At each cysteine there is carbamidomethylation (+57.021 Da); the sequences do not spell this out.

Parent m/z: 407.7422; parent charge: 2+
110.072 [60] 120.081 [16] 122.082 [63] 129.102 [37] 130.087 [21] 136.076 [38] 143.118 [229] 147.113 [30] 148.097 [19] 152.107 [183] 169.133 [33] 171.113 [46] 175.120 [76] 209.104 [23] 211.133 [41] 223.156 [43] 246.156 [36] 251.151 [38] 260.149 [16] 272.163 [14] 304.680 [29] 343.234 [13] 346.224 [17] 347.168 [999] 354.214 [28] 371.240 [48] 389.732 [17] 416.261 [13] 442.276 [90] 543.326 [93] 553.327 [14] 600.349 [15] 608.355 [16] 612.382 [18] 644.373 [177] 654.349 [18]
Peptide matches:
  GLTTK[Crotonyl]AR | very strong, 99%
PTMs: crotonylation on K5 | Molecular formula: C35H63N11O11 | Explained intensity: 29% | Bond coverage: 5 of 6 | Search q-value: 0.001 | From protein: Aconitate hydratase B (acnB, P36683) | Position in protein: 352-358 | Organism: Escherichia coli | Order not fixed by the main ion series: G1-L2
Fragment annotation:
110.072 [60](unknown) 120.081 [16](unknown) 122.082 [63](unknown) 129.102 [37](unknown) 130.087 [21](unknown) 136.076 [38](unknown) 143.118 [229](a2) 147.113 [30](unknown) 148.097 [19](unknown) 152.107 [183](unknown) 169.133 [33](unknown) 171.113 [46](b2) 175.120 [76](y1) 209.104 [23](unknown) 211.133 [41](unknown) 223.156 [43](unknown) 246.156 [36](y2) 251.151 [38](unknown) 260.149 [16](unknown) 272.163 [14](b3) 304.680 [29](unknown) 343.234 [13](unknown) 346.224 [17](unknown) 347.168 [999](unknown) 354.214 [28](unknown) 371.240 [48](unknown) 389.732 [17](unknown) 416.261 [13](unknown) 442.276 [90](y3) 543.326 [93](y4) 553.327 [14](unknown) 600.349 [15](unknown) 608.355 [16](unknown) 612.382 [18](unknown) 644.373 [177](y5) 654.349 [18](unknown)

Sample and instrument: Derived from Escherichia coli. For digestion, trypsin was used. Mass spectrometer: Q Exactive. Fragmentation method: HCD.